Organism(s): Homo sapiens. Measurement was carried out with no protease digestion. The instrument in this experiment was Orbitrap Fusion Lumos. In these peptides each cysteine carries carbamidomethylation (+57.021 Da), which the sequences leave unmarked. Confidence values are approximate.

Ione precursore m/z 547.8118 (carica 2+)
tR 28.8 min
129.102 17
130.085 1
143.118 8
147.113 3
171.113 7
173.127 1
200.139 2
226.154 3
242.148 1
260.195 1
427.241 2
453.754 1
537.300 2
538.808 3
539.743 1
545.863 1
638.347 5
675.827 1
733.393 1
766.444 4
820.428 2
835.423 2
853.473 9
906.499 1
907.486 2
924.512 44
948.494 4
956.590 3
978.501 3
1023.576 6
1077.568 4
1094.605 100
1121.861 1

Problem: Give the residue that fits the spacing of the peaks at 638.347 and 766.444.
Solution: Delta = 128.097; match: lysine (K) (residue mass 128.095).

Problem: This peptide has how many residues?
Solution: Residue count: 10.

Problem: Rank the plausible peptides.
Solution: AVASKTYNLK (secure)

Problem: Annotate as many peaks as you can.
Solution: 924.51 (y8); 129.10 (y1-H2O); 853.47 (y7); 143.12 (a2); 171.11 (b2); 1023.58 (y9); 638.35 (y5); 766.44 (y6); 147.11 (y1); 538.81 (prec-H2O++); 427.24 (y7++); 835.42 (b8); 907.49 (y8-NH3); 537.30 (y4); 242.15 (b3); 906.50 (y8-H2O); 130.09 (y1-NH3); 453.75 (y8-H2O++); 260.20 (y2)

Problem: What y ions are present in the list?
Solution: y1, y2, y4, y5, y6, y7, y8 and y9.